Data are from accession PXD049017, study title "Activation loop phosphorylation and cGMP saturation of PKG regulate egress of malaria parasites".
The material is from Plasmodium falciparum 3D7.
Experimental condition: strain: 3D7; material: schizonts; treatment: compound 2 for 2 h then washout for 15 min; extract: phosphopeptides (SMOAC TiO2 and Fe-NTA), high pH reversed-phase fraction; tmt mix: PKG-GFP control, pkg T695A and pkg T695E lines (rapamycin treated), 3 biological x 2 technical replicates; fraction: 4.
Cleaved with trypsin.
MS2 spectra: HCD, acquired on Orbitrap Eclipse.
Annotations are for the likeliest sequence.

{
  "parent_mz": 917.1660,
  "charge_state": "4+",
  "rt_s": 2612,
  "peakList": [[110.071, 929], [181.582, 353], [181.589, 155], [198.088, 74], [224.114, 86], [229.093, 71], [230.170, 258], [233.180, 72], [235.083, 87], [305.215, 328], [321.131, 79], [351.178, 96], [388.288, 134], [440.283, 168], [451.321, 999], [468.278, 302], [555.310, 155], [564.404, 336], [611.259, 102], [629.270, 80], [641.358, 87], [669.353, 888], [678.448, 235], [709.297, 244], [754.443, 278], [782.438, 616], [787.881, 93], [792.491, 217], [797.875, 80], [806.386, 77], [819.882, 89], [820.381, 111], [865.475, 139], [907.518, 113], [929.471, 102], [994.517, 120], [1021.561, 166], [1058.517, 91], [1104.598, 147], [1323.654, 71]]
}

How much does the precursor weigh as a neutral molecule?
With 1.00728 as the proton mass, (m/z − 1.00728) × 4 = 3664.635 Da.

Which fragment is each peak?
451.321,y1
564.404,y2
678.448,y3
792.491,y4
907.518,y5
1021.561,y6
468.278,b1
555.310,b2
669.353,b3
782.438,b4
929.471,b5
1058.517,b6
819.882,b11^2
1104.598,y7-CH4SO
865.475,b5-CH4SO
994.517,b6-CH4SO
1323.654,b9-CH4SO
440.283,a1
641.358,a3
754.443,a4
229.093,int(NN)
351.178,int(NHV)
110.071,imm H
305.215,intact tag
820.381,b11^2 iso1

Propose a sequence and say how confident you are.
{"(tmtpro)-YSNIM(ox)ENTNNHVNNNS(ph)NHM(ox)NDNNIK(tmtpro)": "probable", "(tmtpro)-YSNIM(ox)ENT(ph)NNHVNNNSNHM(ox)NDNNIK(tmtpro)": "outside chance"}

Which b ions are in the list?
b1, b2, b3, b4, b5, b6 and b11.

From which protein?
GYF domain-containing protein (PF3D7_0604500, C6KSP3), residues 1649 to 1673.